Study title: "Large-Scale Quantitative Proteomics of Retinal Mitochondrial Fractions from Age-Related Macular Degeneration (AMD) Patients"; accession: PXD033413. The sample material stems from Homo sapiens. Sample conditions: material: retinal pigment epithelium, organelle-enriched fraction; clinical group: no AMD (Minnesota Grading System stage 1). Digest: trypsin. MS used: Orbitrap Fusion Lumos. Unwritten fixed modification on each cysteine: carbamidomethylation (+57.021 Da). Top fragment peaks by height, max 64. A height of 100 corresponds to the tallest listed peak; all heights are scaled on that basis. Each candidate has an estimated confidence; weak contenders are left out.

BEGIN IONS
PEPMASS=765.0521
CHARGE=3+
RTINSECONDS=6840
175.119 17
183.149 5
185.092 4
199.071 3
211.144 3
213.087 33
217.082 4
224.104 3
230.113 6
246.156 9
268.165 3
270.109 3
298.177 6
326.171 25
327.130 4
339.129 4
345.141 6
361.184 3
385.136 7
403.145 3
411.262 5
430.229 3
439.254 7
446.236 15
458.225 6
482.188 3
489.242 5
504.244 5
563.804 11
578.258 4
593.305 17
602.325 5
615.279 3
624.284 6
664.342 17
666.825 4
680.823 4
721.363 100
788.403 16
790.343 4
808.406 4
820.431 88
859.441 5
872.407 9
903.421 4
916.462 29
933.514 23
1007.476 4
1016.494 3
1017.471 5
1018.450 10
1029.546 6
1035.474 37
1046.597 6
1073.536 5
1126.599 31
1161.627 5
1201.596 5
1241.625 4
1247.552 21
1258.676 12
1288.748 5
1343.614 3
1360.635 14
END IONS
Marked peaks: [(175.119, "y1"), (446.236, "y4"), (593.305, "y5"), (664.342, "y6"), (721.363, "y7"), (361.184, "y7^2"), (820.431, "y8"), (933.514, "y9"), (1046.597, "y10"), (1161.627, "y11"), (1258.676, "y12"), (230.113, "b3"), (345.141, "b4"), (458.225, "b5"), (872.407, "b9"), (1035.474, "b10"), (1247.552, "b12"), (624.284, "b12^2"), (1360.635, "b13"), (680.823, "b13^2"), (327.130, "b4-H2O"), (1017.471, "b10-H2O"), (1018.450, "b10-NH3"), (615.279, "b12-H2O^2"), (1343.614, "b13-NH3"), (430.229, "a5"), (1007.476, "a10"), (185.092, "internal PD-CO"), (199.071, "internal TD-H2O"), (213.087, "internal PD"), (217.082, "internal TD"), (326.171, "internal PDL"), (439.254, "internal PDLI")]
Candidate peptides:
1. GATDIDKNGYPDLIVGAFGVDR | 0.99
Modified residues: none
Molecular formula: C101H157N27O34
Calculated mass: 2292.1386 Da
Matched intensity: 71%
Protein match: Integrin alpha-V (ITGAV, P06756)
Location: 440-461
Taxon: Homo sapiens
Residues whose order the peaks leave open: G1-T3, D6-G9, G19-D21